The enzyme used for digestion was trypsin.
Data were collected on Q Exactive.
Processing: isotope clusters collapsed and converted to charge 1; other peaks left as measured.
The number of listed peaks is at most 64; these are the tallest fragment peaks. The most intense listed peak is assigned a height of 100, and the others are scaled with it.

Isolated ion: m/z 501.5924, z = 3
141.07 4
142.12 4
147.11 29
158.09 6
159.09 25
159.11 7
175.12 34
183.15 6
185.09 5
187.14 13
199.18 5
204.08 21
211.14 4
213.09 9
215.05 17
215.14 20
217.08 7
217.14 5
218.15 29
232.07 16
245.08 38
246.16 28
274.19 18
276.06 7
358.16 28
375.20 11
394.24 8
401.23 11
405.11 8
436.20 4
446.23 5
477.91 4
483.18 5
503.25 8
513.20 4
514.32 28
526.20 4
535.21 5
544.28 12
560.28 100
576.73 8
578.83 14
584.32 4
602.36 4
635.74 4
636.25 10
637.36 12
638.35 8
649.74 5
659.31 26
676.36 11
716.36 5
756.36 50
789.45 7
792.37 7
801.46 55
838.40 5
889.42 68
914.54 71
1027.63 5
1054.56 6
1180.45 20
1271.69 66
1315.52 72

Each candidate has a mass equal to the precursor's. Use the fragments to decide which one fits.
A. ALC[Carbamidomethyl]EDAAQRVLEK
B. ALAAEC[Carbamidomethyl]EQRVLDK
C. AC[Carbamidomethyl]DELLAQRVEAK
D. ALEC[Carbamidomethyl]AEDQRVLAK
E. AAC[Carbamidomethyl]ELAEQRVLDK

Candidate C: AC[Carbamidomethyl]DELLAQRVEAK.

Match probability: 99%
Annotated peaks: 147.11 is y_1 | 204.08 is a_2 | 218.15 is y_2 | 232.07 is b_2 | 358.16 is internal DEL | 401.23 is y_7(2+) | 405.11 is internal C[Carbamidomethyl]DE | 477.91 is y_12(3+) | 514.32 is y_9(2+) | 578.83 is y_10(2+) | 602.36 is y_5 | 716.36 is y_12(2+) | 801.46 is y_7 | 914.54 is y_8 | 1027.63 is y_9 | 1271.69 is y_11